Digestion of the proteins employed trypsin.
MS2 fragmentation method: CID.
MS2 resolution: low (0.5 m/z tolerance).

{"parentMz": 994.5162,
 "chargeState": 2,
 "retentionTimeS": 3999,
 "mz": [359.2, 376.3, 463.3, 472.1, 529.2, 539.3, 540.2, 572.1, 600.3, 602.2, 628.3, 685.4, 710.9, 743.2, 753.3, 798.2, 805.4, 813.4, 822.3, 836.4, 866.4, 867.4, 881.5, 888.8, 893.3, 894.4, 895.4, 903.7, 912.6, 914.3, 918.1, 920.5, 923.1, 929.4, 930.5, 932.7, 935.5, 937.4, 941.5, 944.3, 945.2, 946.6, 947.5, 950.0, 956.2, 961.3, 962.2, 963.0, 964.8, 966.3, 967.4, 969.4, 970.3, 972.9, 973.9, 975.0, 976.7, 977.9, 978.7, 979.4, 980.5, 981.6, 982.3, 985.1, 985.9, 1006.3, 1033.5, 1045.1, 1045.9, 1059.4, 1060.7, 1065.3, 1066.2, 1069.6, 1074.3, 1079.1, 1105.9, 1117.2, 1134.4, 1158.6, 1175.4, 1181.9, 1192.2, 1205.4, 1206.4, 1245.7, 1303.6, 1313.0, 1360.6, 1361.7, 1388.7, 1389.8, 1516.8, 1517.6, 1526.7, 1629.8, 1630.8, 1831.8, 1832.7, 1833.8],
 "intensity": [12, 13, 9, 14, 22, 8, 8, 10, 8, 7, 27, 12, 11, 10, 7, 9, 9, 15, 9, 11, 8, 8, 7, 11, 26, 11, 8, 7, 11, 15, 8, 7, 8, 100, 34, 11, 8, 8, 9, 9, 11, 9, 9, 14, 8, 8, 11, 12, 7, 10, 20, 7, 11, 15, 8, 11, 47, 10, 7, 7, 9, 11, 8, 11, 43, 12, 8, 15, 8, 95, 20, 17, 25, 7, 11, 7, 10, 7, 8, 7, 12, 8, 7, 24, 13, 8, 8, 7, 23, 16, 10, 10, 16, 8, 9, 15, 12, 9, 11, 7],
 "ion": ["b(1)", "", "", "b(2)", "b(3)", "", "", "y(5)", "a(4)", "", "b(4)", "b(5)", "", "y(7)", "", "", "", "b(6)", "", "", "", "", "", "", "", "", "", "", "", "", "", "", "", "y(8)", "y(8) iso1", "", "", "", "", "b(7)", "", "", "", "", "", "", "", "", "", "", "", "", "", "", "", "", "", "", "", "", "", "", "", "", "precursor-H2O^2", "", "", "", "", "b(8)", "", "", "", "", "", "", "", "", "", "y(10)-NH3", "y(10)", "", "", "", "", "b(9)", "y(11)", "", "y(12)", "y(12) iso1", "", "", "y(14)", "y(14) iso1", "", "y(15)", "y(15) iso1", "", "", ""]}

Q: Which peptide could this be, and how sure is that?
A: [+229.1629]-ELGVGQMDWGNNLGLR
How sure: 0.99

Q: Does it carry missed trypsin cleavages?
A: Missed cleavages: none.

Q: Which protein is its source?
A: 182 kDa tankyrase-1-binding protein (TNKS1BP1, Q9C0C2), residues 1303 to 1318.

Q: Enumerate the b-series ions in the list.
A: b1, b2, b3, b4, b5, b6, b7, b8 and b9.